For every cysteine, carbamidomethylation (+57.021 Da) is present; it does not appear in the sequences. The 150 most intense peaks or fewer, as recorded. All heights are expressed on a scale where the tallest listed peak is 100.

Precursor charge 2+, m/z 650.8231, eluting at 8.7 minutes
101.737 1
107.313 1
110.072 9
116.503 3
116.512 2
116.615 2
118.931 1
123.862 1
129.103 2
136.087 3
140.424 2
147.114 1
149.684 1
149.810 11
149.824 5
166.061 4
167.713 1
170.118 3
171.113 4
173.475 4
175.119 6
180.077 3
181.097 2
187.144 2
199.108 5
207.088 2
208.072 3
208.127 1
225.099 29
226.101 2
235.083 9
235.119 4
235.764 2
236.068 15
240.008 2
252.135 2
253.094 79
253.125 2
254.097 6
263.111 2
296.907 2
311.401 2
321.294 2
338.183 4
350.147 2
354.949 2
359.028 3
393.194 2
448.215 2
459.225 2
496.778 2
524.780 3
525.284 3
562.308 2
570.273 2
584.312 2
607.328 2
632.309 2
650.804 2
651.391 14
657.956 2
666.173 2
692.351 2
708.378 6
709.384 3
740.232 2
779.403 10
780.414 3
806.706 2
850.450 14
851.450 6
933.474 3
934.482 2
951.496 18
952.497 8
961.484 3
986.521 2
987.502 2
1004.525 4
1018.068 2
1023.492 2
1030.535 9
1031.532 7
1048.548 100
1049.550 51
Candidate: DHPTAATK(+86.04)MSR
Estimated confidence: highly likely, 90%
Not ruled out: none
Modified residues: hydroxyisobutyrylation on K8 | Monoisotopic mass: 1299.6241 Da | Share of listed intensity explained: 73% | Cleavages seen: 8 of 10 | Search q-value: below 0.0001 | Observed mass: 1299.632 Da | Stretches of unproven order: D1-H2, M9-S10
Assignments: imm. H = 110.072 | internal PT-CO = 171.113 | y1 = 175.119 | internal PT-H2O = 181.097 | internal PT = 199.108 | a2 = 225.099 | a2 13C = 226.101 | b2-H2O = 235.083 | internal HP = 235.119 | b2 = 253.094 | b2 13C = 254.097 | b3 = 350.147 | y3 = 393.194 | y9++ = 524.780 | y9++ 13C = 525.284 | y10-H2O++ = 584.312 | y4 = 607.328 | y5 = 708.378 | y5 13C = 709.384 | y6 = 779.403 | y7 = 850.450 | y7 13C = 851.450 | y8-H2O = 933.474 | y8-H2O 13C = 934.482 | y8 = 951.496 | y8 13C = 952.497 | y9-H2O = 1030.535 | y9-H2O 13C = 1031.532 | y9 = 1048.548 | y9 13C = 1049.550

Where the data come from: The sample is from Mus musculus. Proteins were cut into peptides with trypsin. Setup: Q Exactive Plus, HCD.